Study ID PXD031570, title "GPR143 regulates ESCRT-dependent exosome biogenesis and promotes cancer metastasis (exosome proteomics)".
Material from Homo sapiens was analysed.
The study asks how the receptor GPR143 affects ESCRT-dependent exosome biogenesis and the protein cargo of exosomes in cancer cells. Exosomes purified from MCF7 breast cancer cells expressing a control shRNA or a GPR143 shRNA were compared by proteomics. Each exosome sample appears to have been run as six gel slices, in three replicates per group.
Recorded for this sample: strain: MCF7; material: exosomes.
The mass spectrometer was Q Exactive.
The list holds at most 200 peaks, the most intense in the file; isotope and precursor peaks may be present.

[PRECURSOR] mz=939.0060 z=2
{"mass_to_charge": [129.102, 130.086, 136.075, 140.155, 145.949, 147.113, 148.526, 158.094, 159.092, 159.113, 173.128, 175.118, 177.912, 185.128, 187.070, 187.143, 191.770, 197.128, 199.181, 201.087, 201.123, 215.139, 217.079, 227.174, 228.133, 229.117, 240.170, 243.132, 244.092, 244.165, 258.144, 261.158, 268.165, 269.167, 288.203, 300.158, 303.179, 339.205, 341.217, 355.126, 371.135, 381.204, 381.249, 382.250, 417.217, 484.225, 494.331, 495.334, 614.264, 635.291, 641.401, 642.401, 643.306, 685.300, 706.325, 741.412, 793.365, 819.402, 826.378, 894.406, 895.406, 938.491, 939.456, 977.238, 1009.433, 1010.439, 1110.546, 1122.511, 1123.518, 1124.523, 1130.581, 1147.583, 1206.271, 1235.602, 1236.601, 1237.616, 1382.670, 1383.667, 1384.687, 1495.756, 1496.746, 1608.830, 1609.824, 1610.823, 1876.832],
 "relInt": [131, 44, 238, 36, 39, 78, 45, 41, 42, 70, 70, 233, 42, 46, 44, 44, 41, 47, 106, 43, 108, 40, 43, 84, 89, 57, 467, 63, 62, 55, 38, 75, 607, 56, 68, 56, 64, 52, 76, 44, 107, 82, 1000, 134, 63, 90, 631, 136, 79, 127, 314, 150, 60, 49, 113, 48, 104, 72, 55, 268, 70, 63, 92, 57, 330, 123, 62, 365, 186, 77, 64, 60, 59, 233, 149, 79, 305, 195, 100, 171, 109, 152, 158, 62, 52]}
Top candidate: no reliable match
Neutral mass: 1875.997 Da